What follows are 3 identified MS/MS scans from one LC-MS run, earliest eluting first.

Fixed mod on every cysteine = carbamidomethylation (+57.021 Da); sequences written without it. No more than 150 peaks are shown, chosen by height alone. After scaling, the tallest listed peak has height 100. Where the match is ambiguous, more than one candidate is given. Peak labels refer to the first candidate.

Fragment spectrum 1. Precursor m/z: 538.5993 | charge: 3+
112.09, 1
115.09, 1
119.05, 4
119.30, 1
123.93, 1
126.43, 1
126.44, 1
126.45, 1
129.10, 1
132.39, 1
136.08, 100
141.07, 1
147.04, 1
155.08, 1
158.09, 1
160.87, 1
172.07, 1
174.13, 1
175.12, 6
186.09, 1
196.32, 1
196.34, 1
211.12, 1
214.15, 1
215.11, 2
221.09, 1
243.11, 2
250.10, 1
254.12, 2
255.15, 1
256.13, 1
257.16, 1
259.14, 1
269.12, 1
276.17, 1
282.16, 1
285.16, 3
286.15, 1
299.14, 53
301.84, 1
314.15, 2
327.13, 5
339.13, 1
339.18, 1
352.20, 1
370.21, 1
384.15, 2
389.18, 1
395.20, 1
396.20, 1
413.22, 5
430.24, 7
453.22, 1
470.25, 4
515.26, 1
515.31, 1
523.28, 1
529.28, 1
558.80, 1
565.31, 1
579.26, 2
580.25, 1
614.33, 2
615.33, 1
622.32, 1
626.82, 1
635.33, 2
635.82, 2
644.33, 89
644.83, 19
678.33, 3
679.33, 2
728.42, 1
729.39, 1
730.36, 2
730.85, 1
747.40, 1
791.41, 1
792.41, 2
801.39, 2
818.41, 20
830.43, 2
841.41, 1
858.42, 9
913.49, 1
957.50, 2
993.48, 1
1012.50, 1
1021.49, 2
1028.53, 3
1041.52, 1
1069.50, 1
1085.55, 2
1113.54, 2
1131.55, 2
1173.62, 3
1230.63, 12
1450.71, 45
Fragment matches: immonium R-NH3 (112.09), immonium Y (136.08), PG internal (155.08), y1-NH3 (158.09), GGG internal (172.07), y1 (175.12), GGA internal (186.09), YG internal (221.09), GGGA internal (243.11), PGT internal (256.13), y2-NH3 (259.14), y2 (276.17), a2 (299.14), b2 (327.13), b3 (384.15), y4-NH3 (413.22), y4 (430.24), y9²⁺ (523.28), y10²⁺ (558.80), y13-H2O²⁺ (635.33), y13-NH3²⁺ (635.82), y13²⁺ (644.33), y13²⁺ M+1 (644.83), y7-NH3 (801.39), y7 (818.41), y8-NH3 (957.50), y9-NH3 (1028.53), y11 (1173.62), y12 (1230.63), y14 (1450.71)
Possible peptides: {"YYGGGAARPYQPGTR": "very high, 99%"}
Formula: C72H104N22O21
Cleavages seen: 10 of 14
Probable second peptide in the scan: VGQIVQEM(ox)R, 2+, precursor 538.28. Ions: b3 (285.16), y4 (579.26), y5 (678.33), y6 (791.41)

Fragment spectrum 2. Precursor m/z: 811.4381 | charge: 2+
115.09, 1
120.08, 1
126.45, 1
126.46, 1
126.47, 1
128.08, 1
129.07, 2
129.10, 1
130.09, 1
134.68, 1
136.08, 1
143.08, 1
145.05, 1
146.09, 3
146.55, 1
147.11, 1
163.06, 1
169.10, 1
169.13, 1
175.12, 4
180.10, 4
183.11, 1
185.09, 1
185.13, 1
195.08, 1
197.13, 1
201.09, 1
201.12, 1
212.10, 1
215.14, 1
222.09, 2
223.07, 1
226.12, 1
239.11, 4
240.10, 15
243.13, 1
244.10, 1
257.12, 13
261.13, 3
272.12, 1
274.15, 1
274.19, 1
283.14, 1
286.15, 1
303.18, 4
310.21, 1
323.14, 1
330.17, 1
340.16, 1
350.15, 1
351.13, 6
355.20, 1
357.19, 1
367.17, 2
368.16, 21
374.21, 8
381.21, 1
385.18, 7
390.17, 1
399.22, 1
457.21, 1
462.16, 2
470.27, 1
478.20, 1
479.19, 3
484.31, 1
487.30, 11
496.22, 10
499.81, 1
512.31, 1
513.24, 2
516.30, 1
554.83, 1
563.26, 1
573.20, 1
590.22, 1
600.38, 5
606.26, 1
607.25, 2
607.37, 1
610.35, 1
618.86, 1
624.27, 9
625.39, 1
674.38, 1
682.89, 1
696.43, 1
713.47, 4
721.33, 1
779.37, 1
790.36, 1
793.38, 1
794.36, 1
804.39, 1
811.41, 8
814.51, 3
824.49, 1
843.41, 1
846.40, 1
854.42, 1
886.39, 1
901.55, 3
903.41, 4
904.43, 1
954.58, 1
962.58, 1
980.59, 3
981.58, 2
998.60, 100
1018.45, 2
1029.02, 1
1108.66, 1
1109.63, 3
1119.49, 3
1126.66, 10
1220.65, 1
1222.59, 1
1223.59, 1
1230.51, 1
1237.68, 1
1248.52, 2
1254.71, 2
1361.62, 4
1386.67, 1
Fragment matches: y1 (175.12), PS internal (185.09), TL-H2O internal (197.13), a2 (212.10), TL internal (215.14), b2-H2O (222.09), b2-NH3 (223.07), QP internal (226.12), b2 (240.10), QQ internal (257.12), y2-NH3 (286.15), y2 (303.18), a3 (340.16), b3-H2O (350.15), b3-NH3 (351.13), y3-NH3 (357.19), b3 (368.16), y3 (374.21), QQQ internal (385.18), PSTL internal (399.22), y4-NH3 (470.27), b4-H2O (478.20), b4-NH3 (479.19), y4 (487.30), b4 (496.22), y9²⁺ (499.81), PSTLI internal (512.31), QQQQ internal (513.24), y10-H2O²⁺ (554.83), y5 (600.38), b5-H2O (606.26), b5-NH3 (607.25), y11-H2O²⁺ (618.86), b5 (624.27), PSTLIL internal (625.39), y12-H2O²⁺ (682.89), y6 (713.47), b6 (721.33), y7 (814.51), y8 (901.55), y9-H2O (980.59), y9-NH3 (981.58), y9 (998.60), y10-H2O (1108.66), y10-NH3 (1109.63), y10 (1126.66), y11-NH3 (1237.68), y11 (1254.71)
Possible peptides: {"(pyro)-QQQQQPSTLILAQR": "very high, 99%"}
Formula: C69H116N22O23
Cleavages seen: 12 of 13

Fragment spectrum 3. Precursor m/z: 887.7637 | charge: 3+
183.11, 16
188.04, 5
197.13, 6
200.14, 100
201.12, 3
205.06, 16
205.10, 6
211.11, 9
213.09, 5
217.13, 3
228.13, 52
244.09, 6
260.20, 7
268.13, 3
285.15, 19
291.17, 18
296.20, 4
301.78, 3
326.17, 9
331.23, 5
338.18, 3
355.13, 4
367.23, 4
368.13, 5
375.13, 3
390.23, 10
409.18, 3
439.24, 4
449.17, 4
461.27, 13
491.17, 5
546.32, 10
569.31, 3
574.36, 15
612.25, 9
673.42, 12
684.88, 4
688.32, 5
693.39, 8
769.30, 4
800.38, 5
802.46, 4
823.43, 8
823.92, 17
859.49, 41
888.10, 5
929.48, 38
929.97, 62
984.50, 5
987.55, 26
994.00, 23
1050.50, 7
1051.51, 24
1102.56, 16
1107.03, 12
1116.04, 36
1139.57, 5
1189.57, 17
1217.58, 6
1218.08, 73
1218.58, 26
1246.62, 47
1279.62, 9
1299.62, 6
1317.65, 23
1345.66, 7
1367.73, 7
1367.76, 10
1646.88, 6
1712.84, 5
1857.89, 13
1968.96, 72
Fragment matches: a2 (200.14), b2-NH3 (211.11), b2 (228.13), y2 (260.20), b3-NH3 (268.13), b3 (285.15), y3 (331.23), GFED internal (449.17), PDYD internal (491.17), y5 (546.32), y6 (693.39), y13²⁺ (823.43), y15²⁺ (929.48), y16-H2O²⁺ (984.50), y18-NH3²⁺ (1107.03), y20²⁺ (1217.58), y11 (1367.76), y16-NH3 (1968.96)
Possible peptides: {"NLGFEDQPDYDYLRELFSQALK": "high, 90%"}
Formula: C121H177N29O39
Cleavages seen: 9 of 21
Probable second peptide in the scan: GM(ox)YPFPLDLPVVAGSDGAGEVLAVGSK, 3+, precursor 888.12. Ions: b2 (205.06), y3 (291.17), b3 (368.13), y4 (390.23), y5 (461.27), y6 (574.36), b5 (612.25), y8 (802.46), y9 (859.49), y11 (987.55), b9 (1050.50), b11 (1246.62)

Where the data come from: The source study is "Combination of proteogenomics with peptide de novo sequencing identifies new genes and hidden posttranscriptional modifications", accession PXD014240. The sample material stems from Sordaria macrospora. Experimental condition: strain: R19027 (wild type); genotype: wild type; genome: PRJNA391581; material: mycelium; time: 7 days; medium: BMM liquid medium; method: trypsin digestion, pH 8. The sample was digested using trypsin.